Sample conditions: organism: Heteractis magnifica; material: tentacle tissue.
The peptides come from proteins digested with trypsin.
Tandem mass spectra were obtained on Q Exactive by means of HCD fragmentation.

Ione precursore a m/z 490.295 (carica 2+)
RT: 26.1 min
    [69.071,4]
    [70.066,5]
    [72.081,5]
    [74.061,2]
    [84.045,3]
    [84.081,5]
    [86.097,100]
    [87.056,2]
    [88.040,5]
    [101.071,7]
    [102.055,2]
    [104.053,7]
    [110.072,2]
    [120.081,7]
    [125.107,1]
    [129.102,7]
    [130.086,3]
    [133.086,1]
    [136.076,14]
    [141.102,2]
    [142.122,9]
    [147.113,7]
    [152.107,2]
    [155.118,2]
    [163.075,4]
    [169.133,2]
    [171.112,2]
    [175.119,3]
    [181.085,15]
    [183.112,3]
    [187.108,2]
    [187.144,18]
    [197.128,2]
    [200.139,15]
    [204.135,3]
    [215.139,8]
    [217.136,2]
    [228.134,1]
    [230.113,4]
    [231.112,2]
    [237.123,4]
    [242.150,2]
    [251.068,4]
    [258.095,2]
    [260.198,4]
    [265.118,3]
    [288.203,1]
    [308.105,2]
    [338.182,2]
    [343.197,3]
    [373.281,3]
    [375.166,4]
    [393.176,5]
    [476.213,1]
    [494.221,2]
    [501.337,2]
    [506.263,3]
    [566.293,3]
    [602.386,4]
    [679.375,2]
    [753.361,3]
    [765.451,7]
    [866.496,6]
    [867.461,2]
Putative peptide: ITYTQILK
Estimated probability: 0.99
Elemental formula: C46H78N10O13; Intensity explained: 63%; Cleavages seen: 7 of 7; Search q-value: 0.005; Measured neutral mass: 978.575 Da; Residues whose order the peaks leave open: none
Matched peaks: 147.113 y1; 260.198 y2; 373.281 y3; 501.337 y4; 602.386 y5; 765.451 y6; 866.496 y7; 215.139 b2; 129.102 y1-H2O; 130.086 y1-NH3; 197.128 b2-H2O; 187.144 a2; 230.113 internal-TQ; 237.123 internal-TY-CO; 242.150 internal-QI; 265.118 internal-TY; 343.197 internal-TQI; 375.166 internal-YTQ-H2O; 393.176 internal-YTQ; 494.221 internal-TYTQ; 506.263 internal-YTQI; 74.061 Imm-T; 84.045 Imm-Q-NH3; 84.081 Imm-K-NH3; 86.097 Imm-L/I; 101.071 Imm-Q; 136.076 Imm-Y